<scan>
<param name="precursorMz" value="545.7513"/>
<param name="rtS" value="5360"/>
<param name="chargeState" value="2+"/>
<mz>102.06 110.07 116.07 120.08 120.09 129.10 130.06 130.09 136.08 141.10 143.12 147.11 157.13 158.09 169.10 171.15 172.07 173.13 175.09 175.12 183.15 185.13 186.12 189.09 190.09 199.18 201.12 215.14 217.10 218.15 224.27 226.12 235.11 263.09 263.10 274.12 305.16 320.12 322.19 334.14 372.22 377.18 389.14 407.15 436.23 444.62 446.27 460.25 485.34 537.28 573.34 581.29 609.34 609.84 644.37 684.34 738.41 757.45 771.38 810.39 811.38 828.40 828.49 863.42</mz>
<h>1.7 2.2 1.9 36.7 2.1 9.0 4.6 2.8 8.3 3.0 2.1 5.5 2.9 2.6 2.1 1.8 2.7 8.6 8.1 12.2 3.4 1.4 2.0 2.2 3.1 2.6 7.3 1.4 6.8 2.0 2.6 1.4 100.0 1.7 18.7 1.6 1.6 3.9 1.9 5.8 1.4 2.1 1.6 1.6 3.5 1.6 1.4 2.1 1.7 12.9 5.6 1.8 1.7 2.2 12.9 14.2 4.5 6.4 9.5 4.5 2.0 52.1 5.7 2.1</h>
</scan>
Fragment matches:
175.12	y1 +R
322.19	y2 +F
436.23	y3 +N
537.28	y4 +T
684.34	y5 +F
771.38	y6 +S
828.40	y7 +G
263.10	b2 +DF
320.12	b3 +G
407.15	b4 +S
158.09	y1-NH3
305.16	y2-NH3
377.18	y6-H2O²⁺
810.39	y7-H2O
389.14	b4-H2O
235.11	a2
120.08	imm(F)
Putative peptide: DFGSFTNFR (very high, 99%)
Molecular formula: C50H67N13O15
Theoretical neutral mass: 1089.4880 Da
Share of listed intensity explained: 63%
Bonds covered: 7 of 8
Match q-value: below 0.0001
Residues the ladder does not order: D1-F2

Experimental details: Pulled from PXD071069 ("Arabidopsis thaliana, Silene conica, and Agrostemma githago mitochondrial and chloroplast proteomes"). The sample: organism: Arabidopsis thaliana; strain: Col-0; material: purified chloroplasts from rosette leaves; time: about 9 weeks after sowing; medium: potting mix, short day (10 h light); extract: PreOmics iST lysis, S-trap tryptic digest. Digestion of the proteins employed trypsin. Instrument: Q Exactive HF, HCD.